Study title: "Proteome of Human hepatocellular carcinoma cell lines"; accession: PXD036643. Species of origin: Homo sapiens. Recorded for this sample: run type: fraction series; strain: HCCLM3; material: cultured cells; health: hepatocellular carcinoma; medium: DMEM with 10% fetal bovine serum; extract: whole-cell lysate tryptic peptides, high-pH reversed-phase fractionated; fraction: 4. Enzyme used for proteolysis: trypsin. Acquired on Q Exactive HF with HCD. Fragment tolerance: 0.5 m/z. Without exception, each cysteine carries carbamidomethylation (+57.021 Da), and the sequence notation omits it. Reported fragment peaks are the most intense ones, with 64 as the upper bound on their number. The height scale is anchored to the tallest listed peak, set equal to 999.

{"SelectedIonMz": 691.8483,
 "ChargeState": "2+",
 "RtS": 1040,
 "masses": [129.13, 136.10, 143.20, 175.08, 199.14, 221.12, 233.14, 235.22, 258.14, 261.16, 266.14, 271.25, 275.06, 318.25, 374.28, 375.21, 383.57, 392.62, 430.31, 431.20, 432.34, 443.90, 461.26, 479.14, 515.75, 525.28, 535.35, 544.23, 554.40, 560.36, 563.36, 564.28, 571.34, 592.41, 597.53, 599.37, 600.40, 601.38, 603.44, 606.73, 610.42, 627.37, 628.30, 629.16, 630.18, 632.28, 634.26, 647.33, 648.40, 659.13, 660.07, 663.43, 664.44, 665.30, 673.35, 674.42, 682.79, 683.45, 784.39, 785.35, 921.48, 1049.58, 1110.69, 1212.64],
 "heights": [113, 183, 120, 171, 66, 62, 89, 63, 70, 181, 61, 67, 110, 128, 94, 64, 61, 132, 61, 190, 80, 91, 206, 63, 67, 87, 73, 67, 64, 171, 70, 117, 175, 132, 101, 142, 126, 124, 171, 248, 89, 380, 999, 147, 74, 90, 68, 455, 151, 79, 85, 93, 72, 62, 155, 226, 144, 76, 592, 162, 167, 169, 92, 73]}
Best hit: GLYGAHHSGGASLR
Conf.: 0.99
Molecular formula: C59H91N21O18
Matched intensity: 41%
Protein's organism: Homo sapiens
Measured neutral mass: 1381.682 Da
Peak labels: 136.10 immonium Y | 143.20 a2 | 175.08 y1 | 271.25 y2-NH3 | 375.21 y3 | 392.62 y8²⁺ | 461.26 y9²⁺ | 525.28 y11²⁺ | 560.36 y6 | 571.34 a6 | 599.37 b6 | 606.73 y12²⁺ | 647.33 y7 | 648.40 y7 13C | 663.43 y13²⁺ | 682.79 parent-H2O²⁺ | 784.39 y8 | 785.35 y8 13C | 921.48 y9 | 1049.58 y11 | 1212.64 y12